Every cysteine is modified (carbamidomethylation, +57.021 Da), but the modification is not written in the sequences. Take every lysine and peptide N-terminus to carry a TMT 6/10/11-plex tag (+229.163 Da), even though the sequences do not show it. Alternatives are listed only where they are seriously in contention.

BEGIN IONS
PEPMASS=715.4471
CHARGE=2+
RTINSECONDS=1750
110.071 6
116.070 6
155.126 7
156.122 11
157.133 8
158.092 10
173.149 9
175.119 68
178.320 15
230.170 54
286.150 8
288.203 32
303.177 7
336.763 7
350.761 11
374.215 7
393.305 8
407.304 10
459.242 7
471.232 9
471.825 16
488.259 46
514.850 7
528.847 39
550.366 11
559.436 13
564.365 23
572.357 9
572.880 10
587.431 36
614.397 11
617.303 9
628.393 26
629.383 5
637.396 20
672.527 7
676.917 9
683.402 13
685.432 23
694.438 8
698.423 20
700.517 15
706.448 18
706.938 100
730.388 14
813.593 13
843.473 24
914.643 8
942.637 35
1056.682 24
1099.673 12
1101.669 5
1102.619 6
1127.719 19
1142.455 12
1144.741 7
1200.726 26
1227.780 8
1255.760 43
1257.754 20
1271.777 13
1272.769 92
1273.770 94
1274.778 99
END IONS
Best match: KILENAQR
Estimated confidence: 99%
Mods: only the fixed ones | Elemental formula: C57[13C]8H114N16[15N]2O17 | Precursor mass error: -1.5 ppm | Bonds covered: 7 of 7 | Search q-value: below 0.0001 | From protein: Signal transducer and activator of transcription 1-alpha/beta (STAT1, P42224) | Location: 114-121 | Neutral mass: 1428.880 Da | Order not fixed by the main ion series: none
Identified fragments: 706.938: parent-NH3²⁺, 175.119: y1, 230.170: tag ion, 488.259: y4, 1255.760: b7, 528.847: b5²⁺, 587.431: b1, 942.637: b4, 628.393: b7²⁺, 843.473: y7, 1056.682: b5, 564.365: b6²⁺, 1127.719: b6, 706.448: parent-H2O²⁺, 471.825: b4²⁺, 700.517: b2, 730.388: y6, 559.436: a1, 813.593: b3, 158.092: y1-NH3, 471.232: y4-NH3, 617.303: y5, 914.643: a4, 286.150: y2-NH3, 1227.780: a7, 374.215: y3, 303.177: y2, 672.527: a2

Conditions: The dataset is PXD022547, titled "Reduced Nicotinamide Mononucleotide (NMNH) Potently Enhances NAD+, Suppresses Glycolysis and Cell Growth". Biological source: Homo sapiens. The sample: material: cultured cells. Protease: trypsin. Instrument: Orbitrap Fusion Lumos, HCD.